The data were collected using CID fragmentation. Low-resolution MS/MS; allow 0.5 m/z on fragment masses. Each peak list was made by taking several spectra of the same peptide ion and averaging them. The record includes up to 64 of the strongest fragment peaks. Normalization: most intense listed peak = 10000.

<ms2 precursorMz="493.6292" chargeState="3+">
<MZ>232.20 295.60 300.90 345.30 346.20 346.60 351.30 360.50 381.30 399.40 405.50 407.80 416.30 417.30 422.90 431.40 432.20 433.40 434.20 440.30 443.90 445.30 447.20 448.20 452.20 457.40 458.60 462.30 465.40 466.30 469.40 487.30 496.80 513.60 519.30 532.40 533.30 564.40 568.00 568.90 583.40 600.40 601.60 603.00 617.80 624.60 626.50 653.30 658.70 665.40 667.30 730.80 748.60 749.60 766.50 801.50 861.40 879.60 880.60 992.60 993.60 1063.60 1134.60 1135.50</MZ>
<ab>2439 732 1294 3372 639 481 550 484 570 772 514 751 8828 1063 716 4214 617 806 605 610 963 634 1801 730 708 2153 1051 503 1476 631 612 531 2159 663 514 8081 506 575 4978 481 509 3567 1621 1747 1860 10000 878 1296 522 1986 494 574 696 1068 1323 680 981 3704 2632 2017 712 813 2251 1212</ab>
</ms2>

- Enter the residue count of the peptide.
  It has 14 residues.

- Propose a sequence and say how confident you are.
  YGIIAFTLIAALGR - 99%

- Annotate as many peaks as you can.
  y2 at 232.20, y6(2+) at 300.90, y3 at 345.30, y8(2+) at 407.80, y4 at 416.30, y4 M+1 at 417.30, b8-18(2+) at 431.40, b8(2+) at 440.30, b4 at 447.20, b4 M+1 at 448.20, y5-18 at 469.40, y5 at 487.30, b9(2+) at 496.80, b10(2+) at 532.40, y11-18(2+) at 564.40, b11(2+) at 568.00, y6-17 at 583.40, y6 at 600.40, y6 M+1 at 601.60, b12(2+) at 624.60, b13(2+) at 653.30, b6 at 665.40, b7 at 766.50, b8 at 879.60, b8 M+1 at 880.60, b9 at 992.60, b9 M+1 at 993.60, b10 at 1063.60, b11 at 1134.60, b11 M+1 at 1135.50

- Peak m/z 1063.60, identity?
  m/z 1063.60 is b10: the first 10 residues (YGIIAFTLIA), charge 1+.

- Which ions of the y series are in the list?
  y2, y3, y4, y5, y6 and y8.

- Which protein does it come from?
  Small-conductance mechanosensitive channel (mscS, P0C0S1), residues 75 to 88.

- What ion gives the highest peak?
  m/z 624.60 = b12(2+); the first 12 residues (YGIIAFTLIAAL), charge 2+.